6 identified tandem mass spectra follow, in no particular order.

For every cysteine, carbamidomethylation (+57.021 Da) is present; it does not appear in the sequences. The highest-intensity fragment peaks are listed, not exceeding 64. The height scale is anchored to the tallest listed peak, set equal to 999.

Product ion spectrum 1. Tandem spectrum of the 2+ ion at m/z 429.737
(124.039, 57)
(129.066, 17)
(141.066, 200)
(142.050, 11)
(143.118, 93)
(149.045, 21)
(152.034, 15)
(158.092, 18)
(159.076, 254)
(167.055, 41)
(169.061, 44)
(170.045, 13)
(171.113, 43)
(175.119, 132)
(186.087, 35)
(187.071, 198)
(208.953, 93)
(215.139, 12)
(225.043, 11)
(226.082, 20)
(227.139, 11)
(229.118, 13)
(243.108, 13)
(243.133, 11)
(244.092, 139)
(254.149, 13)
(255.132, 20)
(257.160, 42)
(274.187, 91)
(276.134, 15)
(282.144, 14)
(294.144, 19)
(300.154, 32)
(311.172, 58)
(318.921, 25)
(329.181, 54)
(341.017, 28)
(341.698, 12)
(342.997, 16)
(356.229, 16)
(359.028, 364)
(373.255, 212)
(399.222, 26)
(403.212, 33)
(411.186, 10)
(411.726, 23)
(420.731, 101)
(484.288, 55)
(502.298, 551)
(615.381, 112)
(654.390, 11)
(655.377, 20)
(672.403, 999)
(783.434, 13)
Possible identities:
#1 GQ[+0.9840]GLEVVR (confident, 99%)
Chemical formula: C36H63N11O13; Theoretical neutral mass: 857.4607 Da; Matched intensity: 73%; Organism: Homo sapiens; Observed mass: 857.459 Da
Fragment assignments: 143.118 int GL-28, 158.092 y1-17, 159.076 a2, 169.061 b2-18, 170.045 b2-17, 171.113 int GL, 175.119 y1, 187.071 b2, 215.139 int LE-28, 226.082 b3-18, 229.118 int EV, 243.133 int LE, 244.092 b3, 257.160 y2-17, 274.187 y2, 300.154 int Q[+0.9840]GL, 356.229 y3-17, 373.255 y3, 399.222 int GLEV, 420.731 p-18^2, 484.288 y4-18, 502.298 y4, 615.381 y5, 654.390 y6-18, 655.377 y6-17, 672.403 y6, 783.434 y7-18

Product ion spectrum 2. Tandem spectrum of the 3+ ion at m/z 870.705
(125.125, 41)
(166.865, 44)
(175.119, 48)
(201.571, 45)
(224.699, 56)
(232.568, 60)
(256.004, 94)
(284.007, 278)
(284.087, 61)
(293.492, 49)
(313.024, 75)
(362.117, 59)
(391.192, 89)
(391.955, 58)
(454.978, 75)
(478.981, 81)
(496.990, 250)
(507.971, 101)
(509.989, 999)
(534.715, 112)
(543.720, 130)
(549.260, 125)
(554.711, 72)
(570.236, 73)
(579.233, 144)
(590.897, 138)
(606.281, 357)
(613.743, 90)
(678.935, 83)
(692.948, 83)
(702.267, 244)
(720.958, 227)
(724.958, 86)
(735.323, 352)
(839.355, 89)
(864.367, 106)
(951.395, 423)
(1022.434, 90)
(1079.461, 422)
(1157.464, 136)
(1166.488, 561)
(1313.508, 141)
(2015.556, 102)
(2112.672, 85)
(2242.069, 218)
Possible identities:
#1 GGAGGEASDPESAASSLSGASEEGSASER (probable, 90%)
Chemical formula: C100H160N32O50; Theoretical neutral mass: 2609.0961 Da; Matched intensity: 43%; Organism: Homo sapiens; Observed mass: 2609.093 Da
Fragment assignments: 175.119 y1, 391.192 y3, 549.260 y5, 606.281 y6, 702.267 b9, 735.323 y7, 864.367 y8, 951.395 y9, 1022.434 y10, 1079.461 y11, 1157.464 b14, 1166.488 y12, 1313.508 b16-18

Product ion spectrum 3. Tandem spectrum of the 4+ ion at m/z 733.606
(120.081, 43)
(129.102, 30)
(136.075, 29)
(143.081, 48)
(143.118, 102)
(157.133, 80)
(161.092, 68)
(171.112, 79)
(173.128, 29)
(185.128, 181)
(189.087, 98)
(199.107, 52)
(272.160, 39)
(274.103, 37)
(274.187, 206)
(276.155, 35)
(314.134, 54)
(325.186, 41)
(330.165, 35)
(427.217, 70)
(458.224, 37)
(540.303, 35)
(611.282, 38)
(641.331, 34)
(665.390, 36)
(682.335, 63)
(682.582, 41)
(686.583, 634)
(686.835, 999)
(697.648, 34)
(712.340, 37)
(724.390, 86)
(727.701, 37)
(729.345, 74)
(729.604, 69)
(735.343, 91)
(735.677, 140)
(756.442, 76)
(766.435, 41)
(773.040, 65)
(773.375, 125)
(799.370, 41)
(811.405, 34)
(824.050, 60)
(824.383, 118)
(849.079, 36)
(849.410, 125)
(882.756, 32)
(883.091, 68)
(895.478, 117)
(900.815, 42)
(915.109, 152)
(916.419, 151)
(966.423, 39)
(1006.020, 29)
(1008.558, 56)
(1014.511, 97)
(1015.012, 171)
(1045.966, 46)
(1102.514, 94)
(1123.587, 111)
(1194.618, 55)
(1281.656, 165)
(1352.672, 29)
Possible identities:
#1 STPTDLILCVPHLYSCLEDRN[+0.9840]GDVR (probable, 90%)
Chemical formula: C124H199N35O43S2; Theoretical neutral mass: 2930.3902 Da; Matched intensity: 58%; Organism: Homo sapiens; Observed mass: 2930.395 Da
Fragment assignments: 136.075 imm(Y), 161.092 a2, 189.087 b2, 274.187 y2, 314.134 int PTD, 330.165 int TDL, 427.217 int PTDL, 540.303 int PTDLI, 611.282 y15^3, 686.583 y23^4, 686.835 y23^4 iso1, 697.648 y17^3, 724.390 b13^2, 729.345 p-17^4, 735.343 y18^3, 735.677 y18^3 iso1, 773.040 y19^3, 773.375 y19^3 iso1, 799.370 y13^2, 849.079 y21^3, 882.756 y22^3, 883.091 y22^3 iso1, 915.109 y23^3, 916.419 y15^2, 1045.966 y17^2, 1102.514 y18^2

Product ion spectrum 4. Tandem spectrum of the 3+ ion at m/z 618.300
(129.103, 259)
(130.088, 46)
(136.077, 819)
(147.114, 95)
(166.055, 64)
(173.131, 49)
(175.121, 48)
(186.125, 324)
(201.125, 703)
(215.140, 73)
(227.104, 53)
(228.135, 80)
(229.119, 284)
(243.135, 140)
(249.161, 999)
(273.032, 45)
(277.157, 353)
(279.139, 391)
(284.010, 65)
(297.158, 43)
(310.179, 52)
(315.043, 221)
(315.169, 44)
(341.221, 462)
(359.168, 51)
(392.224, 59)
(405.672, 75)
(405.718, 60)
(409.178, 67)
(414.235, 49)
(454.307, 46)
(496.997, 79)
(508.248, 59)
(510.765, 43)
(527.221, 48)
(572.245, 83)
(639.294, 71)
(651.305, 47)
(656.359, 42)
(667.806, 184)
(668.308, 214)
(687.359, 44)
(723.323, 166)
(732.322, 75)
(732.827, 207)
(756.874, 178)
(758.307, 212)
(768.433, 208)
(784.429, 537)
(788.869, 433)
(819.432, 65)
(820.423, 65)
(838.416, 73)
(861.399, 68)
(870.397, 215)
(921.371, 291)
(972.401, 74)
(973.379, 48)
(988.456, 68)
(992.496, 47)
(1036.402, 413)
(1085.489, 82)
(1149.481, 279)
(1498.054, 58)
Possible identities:
#1 IYLEGKIDYGEYM[+15.9949]DK (confident, 99%)
Chemical formula: C84H125N17O28S; Theoretical neutral mass: 1851.8601 Da; Matched intensity: 67%; Organism: Homo sapiens; Observed mass: 1851.878 Da
Fragment assignments: 129.103 y1-18, 130.088 y1-17, 136.077 imm(Y), 147.114 y1, 186.125 int GK, 201.125 int ID-28, 215.140 int LE-28, 229.119 int ID, 243.135 int LE, 249.161 a2, 277.157 b2, 297.158 int EGK-18, 315.169 int EGK, 409.178 y3, 414.235 int GKID, 572.245 y4, 639.294 y10^2, 667.806 y11^2, 668.308 y11^2 iso1, 723.323 y12-18^2, 732.322 y12^2, 756.874 y13-64^2, 758.307 y6, 788.869 y13^2, 861.399 y14-18^2, 870.397 y14^2, 921.371 y7, 972.401 y8-64, 1036.402 y8, 1085.489 y9-64, 1149.481 y9

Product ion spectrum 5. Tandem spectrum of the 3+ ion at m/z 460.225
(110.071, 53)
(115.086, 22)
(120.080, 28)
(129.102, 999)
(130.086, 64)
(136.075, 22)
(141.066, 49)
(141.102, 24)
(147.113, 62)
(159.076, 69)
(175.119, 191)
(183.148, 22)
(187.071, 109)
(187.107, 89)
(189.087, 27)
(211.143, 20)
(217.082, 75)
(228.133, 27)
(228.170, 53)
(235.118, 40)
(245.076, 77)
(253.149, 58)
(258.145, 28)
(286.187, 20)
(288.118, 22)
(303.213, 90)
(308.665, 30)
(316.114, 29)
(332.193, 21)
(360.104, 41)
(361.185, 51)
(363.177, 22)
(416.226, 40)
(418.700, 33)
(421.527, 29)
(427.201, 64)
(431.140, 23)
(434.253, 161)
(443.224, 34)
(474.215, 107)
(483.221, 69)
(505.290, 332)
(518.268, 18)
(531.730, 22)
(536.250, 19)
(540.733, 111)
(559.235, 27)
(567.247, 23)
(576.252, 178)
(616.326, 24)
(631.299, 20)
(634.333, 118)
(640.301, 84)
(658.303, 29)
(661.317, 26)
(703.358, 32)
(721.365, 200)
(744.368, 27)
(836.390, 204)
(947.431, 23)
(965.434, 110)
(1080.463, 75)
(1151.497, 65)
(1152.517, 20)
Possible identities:
#1 VKADQ[+0.9840]DSEAMKR (confident, 99%)
Chemical formula: C55H95N17O22S; Theoretical neutral mass: 1377.6558 Da; Matched intensity: 63%; Organism: Homo sapiens; Observed mass: 1377.653 Da
Fragment assignments: 141.102 b3-18^2, 159.076 int AD-28, 175.119 y1, 187.071 int AD, 189.087 int SE-28, 211.143 b2-17, 217.082 int SE, 228.170 b2, 245.076 int DQ[+0.9840], 253.149 y4^2, 286.187 y2-17, 288.118 int SEA, 303.213 y2, 308.665 y5-18^2, 316.114 int ADQ[+0.9840], 360.104 int DQ[+0.9840]D, 361.185 y6^2, 418.700 y7^2, 427.201 y11^3, 431.140 int ADQ[+0.9840]D, 434.253 y3, 474.215 y8-18^2, 483.221 y8^2, 505.290 y4, 531.730 y9-18^2, 540.733 y9^2, 567.247 y10-18^2, 576.252 y10^2, 616.326 y5-18, 631.299 y11-18^2, 634.333 y5, 640.301 y11^2, 658.303 b6, 703.358 y6-18, 721.365 y6, 836.390 y7, 947.431 y8-18, 965.434 y8, 1080.463 y9, 1151.497 y10

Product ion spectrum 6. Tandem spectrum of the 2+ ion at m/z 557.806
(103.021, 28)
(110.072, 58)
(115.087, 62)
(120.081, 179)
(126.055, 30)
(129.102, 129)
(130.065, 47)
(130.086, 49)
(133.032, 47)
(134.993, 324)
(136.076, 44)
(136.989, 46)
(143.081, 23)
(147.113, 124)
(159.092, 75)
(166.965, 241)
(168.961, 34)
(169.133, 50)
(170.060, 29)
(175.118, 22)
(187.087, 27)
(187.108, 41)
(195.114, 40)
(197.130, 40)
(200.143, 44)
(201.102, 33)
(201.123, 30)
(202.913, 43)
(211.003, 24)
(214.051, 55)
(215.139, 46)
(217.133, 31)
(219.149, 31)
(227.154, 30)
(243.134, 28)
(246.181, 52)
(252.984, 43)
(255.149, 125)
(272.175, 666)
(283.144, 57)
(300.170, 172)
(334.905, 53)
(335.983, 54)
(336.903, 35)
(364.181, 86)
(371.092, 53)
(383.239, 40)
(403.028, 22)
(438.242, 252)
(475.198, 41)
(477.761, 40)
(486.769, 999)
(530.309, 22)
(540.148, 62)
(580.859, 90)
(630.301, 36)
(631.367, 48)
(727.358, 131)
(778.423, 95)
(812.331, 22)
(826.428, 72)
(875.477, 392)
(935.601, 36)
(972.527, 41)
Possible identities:
#1 [+43.0058]-VPPFTFHVK (confident, 99%)
Chemical formula: C55H79N13O12; Theoretical neutral mass: 1113.5971 Da; Matched intensity: 46%; Organism: Homo sapiens; Observed mass: 1113.597 Da
Fragment assignments: 110.072 imm(H), 115.087 a1, 120.081 imm(F), 129.102 y1-18, 130.086 y1-17, 143.081 b1, 147.113 y1, 195.114 int PP, 246.181 y2, 383.239 y3, 438.242 y7^2, 477.761 y8-18^2, 486.769 y8^2, 530.309 y4, 630.301 int PFTFH, 727.358 int PPFTFH, 778.423 y6, 875.477 y7, 972.527 y8

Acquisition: The sample under study is from Homo sapiens. Proteins were proteolysed with trypsin. Precursor fragmentation: HCD.